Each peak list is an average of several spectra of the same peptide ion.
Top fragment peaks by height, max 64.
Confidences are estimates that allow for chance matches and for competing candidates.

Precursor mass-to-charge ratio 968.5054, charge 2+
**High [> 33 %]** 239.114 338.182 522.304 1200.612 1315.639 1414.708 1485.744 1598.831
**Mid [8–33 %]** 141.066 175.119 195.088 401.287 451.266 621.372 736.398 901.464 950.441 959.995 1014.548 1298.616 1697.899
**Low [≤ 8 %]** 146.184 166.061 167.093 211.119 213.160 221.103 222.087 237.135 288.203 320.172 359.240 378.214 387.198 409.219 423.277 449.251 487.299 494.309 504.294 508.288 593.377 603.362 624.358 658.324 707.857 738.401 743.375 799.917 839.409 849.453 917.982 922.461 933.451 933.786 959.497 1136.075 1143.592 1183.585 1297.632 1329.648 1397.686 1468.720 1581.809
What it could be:
1. THVLAVN[Deamidated]GEIYNHQALR	almost certain
Theoretical neutral mass: 1934.9963 Da | Taxon: Escherichia coli | Order not fixed by the main ion series: none
Assigned peaks: 338.18: b3 | 239.11: b2 | 1315.64: y11 | 1200.61: y10 | 522.30: b5 | 1414.71: y12 | 1598.83: y14 | 1485.74: y13 | 451.27: b4 | 621.37: b6 | 1697.90: y15 | 175.12: y1 | 901.46: y7 | 1298.62: y11-NH3 | 960.00: precursor-NH3²⁺ | 736.40: b7 | 1014.55: y8 | 494.31: a5 | 849.45: y15²⁺ | 959.50: precursor-H2O²⁺ | 624.36: y5 | 504.29: b5-H2O | 738.40: y6 | 1143.59: y9 | 593.38: a6 | 320.17: b3-H2O | 487.30: y4 | 237.14: internal HV | 603.36: b6-H2O | 211.12: a2 | 1581.81: y14-NH3 | 359.24: y3 | 799.92: y14²⁺ | 1397.69: y12-NH3 | 1468.72: y13-NH3 | 917.98: y16²⁺ | 1297.63: y11-H2O | 658.32: y11²⁺ | 423.28: a4 | 922.46: b9 | 213.16: internal VL | 221.10: b2-H2O | 707.86: y12²⁺ | 1183.59: y10-NH3 | 743.38: y13²⁺ | 288.20: y2

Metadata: The biological material was derived from Escherichia coli. Fragmentation by HCD.